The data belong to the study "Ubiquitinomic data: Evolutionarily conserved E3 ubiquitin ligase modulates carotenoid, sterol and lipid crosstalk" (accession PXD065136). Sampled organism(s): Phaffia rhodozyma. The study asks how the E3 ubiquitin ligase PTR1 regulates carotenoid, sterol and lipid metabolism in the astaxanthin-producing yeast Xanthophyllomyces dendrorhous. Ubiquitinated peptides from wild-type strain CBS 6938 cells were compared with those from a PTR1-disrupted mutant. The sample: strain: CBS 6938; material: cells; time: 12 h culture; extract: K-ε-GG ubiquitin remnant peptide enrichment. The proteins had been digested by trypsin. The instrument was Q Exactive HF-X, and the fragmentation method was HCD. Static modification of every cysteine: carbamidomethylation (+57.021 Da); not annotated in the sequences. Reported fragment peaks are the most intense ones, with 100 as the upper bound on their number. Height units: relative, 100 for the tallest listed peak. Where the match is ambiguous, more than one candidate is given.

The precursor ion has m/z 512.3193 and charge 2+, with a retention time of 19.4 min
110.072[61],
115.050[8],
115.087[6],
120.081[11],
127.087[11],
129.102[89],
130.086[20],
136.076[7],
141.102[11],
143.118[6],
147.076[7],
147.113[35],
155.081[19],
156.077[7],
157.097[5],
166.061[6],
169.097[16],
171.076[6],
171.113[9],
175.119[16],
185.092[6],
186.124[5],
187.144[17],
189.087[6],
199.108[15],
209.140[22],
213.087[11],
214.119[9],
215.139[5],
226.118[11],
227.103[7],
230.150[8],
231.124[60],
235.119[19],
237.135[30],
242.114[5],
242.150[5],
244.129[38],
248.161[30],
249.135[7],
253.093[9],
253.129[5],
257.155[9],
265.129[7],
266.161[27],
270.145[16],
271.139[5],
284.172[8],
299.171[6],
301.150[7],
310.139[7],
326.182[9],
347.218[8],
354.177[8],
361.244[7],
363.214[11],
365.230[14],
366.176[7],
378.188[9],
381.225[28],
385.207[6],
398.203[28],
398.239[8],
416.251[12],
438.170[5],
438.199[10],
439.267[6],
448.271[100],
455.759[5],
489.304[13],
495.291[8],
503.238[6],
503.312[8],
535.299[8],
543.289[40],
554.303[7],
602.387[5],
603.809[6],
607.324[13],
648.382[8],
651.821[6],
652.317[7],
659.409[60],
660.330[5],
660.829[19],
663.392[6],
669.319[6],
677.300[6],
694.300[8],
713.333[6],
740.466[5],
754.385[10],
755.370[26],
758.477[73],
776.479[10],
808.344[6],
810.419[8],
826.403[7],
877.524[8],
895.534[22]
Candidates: {"KHVGIGALTK": "99%"}
Modified residues: none; Formula: C46H82N14O12; Precursor error: +0.4 ppm; Order taken from the database: G6-A7
Labelled peaks: 147.11 = y1, 248.16 = y2, 361.24 = y3, 489.30 = y5, 602.39 = y6, 659.41 = y7, 758.48 = y8, 895.53 = y9, 448.27 = y9++, 266.16 = b2, 365.23 = b3, 663.39 = b7, 776.48 = b8, 877.52 = b9, 439.27 = b9++, 129.10 = y1-H2O, 130.09 = y1-NH3, 230.15 = y2-H2O, 740.47 = y8-H2O, 249.14 = b2-NH3, 347.22 = b3-H2O, 503.31 = prec-H2O++, 242.15 = IGA internal, 299.17 = GIGA internal, 110.07 = imm H
Likely interfering peptide: GGVNDAHKFPEPHK/3 at m/z 511.59, with 115.05 = b2, 214.12 = b3, 284.17 = y2, 381.23 = y3, 607.32 = y5, 754.39 = y6